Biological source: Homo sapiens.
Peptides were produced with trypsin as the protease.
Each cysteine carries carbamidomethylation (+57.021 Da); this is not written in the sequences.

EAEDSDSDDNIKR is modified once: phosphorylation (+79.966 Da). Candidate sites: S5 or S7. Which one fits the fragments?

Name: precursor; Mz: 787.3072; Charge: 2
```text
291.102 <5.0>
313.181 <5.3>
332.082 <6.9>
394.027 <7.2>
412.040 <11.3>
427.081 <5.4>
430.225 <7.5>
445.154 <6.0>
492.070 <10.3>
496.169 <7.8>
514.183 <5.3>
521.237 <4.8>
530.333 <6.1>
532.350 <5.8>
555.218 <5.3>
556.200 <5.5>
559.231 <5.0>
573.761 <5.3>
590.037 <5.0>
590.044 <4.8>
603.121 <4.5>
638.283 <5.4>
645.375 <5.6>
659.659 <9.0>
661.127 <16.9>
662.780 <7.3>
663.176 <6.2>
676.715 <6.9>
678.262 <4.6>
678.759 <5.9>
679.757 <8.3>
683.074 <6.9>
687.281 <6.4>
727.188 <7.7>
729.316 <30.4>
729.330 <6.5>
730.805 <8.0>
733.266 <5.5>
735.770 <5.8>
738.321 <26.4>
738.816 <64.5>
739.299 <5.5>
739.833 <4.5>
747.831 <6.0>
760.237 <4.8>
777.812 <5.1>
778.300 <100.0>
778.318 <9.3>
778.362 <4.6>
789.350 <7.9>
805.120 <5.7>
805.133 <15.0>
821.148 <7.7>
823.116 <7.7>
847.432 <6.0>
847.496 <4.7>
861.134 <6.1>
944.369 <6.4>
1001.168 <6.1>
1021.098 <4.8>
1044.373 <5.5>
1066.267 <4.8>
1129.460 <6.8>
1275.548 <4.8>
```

A fit to b6 at 727.188 and y7 at 847.432 is obtained with S5 and not with S7. The position is S5, as in EAEDS[Phospho]DSDDNIKR.

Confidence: 0.98
Annotation: y5 645.375, y7 847.432, y9 1129.460, y11^2 687.281, b4 445.154, b6 727.188, y10-H3PO4^2 573.761, y11-H3PO4 1275.548, y11-H3PO4^2 638.283, y11-H2O^2 678.262, y11-NH3^2 678.759, b5-H3PO4 514.183, precursor-H3PO4^2 738.321, precursor-H2O^2 778.300